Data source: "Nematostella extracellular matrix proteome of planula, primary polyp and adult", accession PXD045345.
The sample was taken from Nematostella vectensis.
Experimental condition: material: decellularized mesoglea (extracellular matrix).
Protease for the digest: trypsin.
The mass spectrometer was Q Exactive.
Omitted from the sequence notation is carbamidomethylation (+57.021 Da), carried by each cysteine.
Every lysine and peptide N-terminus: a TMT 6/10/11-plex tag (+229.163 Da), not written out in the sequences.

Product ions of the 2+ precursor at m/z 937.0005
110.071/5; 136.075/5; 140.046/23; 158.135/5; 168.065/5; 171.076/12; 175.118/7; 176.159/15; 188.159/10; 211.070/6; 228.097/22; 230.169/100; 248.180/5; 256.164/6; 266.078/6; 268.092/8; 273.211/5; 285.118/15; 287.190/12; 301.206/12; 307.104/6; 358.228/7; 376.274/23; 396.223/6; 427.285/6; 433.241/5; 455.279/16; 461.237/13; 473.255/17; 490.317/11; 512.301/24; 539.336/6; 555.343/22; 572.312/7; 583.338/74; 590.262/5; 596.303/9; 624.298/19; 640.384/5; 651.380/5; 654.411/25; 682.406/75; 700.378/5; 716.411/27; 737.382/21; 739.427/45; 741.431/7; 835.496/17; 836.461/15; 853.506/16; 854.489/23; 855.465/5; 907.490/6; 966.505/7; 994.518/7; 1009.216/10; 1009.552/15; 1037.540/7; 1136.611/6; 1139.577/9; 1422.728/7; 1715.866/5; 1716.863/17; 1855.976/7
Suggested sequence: ACYIVASYPENK
Reliability: 0.99
Theoretical neutral mass: 1871.9857 Da | Bonds covered: 10 of 11 | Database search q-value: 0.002 | Organism: Nematostella vectensis | Residues whose order the peaks leave open: P9-E10
Annotation: imm Y 136.08 | intact tag 230.17 | a1+ 273.21 | b1+ 301.21 | y1+ 376.27 | a2+ 433.24 | b2+ 461.24 | y2+ 490.32 | a3+ 596.30 | b3+ 624.30 | y4+ 716.41 | b4+ 737.38 | b6+ 907.49 | y6+ 966.51 | b7+ 994.52 | y7+ 1037.54 | y8+ 1136.61 | b8-H2O+ 1139.58